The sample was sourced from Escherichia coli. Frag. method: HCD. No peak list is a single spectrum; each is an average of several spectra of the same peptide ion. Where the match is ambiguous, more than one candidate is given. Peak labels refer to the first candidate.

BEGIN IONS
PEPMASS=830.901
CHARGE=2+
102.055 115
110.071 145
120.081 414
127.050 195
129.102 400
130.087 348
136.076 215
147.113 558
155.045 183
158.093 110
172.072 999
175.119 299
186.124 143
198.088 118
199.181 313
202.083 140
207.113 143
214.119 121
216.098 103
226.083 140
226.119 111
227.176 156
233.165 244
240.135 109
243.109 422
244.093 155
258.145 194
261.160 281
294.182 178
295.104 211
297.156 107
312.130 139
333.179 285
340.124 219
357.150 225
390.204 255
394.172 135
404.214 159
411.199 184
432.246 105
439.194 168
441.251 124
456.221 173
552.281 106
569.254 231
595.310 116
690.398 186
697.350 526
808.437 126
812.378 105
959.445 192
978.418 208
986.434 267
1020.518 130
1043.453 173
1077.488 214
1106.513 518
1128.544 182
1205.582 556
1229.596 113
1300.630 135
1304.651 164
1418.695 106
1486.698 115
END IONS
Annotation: 147.113: y1+ +K, 333.179: y3+ +GE, 404.214: y4+ +A, 812.378: y8+, 959.445: y9+ +F, 1106.513: y10+ +F, 1205.582: y11+ +V, 1304.651: y12+ +V, 1418.695: y13+ +N, 172.072: b2+ +GN, 243.109: b3+ +A, 357.150: b4+ +N, 456.221: b5+ +V, 986.434: b9+, 1043.453: b10+ +G, 129.102: y1-H2O+, 130.087: y1-NH3+, 258.145: y2-H2O+, 155.045: b2-NH3+, 226.083: b3-NH3+, 340.124: b4-NH3+, 439.194: b5-NH3+, 186.124: internal NV-CO, 214.119: internal NV, 102.055: immonium E, 120.081: immonium F
Proposed peptide: GNANVVFFDGITAGEK with a sodium ion in place of a proton (+21.982 Da) (unlocalised)
Confidence in the match: 0.99
Alternatives: none in contention
Source protein: Leu/Ile/Val-binding protein (livJ, P0AD96) | Residues: 188-203 | Organism: Escherichia coli